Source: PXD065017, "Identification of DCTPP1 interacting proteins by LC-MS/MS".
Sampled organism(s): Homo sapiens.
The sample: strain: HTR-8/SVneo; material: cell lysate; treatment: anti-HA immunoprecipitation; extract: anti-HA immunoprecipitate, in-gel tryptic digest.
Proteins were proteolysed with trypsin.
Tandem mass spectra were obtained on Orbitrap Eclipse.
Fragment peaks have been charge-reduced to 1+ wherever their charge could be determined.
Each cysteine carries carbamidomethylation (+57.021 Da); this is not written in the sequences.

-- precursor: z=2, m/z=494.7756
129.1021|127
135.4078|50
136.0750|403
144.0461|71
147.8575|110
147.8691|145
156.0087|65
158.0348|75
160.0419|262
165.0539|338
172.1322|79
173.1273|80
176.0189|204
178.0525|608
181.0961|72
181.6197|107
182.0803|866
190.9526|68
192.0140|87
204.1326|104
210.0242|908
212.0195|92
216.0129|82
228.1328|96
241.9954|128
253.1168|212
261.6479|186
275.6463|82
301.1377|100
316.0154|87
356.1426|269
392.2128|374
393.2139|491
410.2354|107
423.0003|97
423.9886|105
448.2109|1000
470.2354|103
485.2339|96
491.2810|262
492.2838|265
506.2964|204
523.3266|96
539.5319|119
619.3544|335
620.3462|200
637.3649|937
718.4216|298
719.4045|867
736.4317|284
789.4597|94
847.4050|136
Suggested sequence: QPLALNVAY
How sure: 0.99
Modifications: none | Calculated mass: 987.5389 Da | Error: -2.3 ppm | Intensity explained: 42% | Backbone bonds with an ion: 5 of 8 | Protein match: Interleukin enhancer-binding factor 2 (ILF2, Q12905) | Species: Homo sapiens
Interpreted peaks: imm. Y 136.0750; y1 182.0803; int LN 228.1328; y2 253.1168; b4-NH3 393.2139; b4 410.2354; b5-NH3 506.2964; b5 523.3266; b6-H2O 619.3544; b6 637.3649; b7-H2O 718.4216; b7-NH3 719.4045; b7 736.4317; b8-H2O 789.4597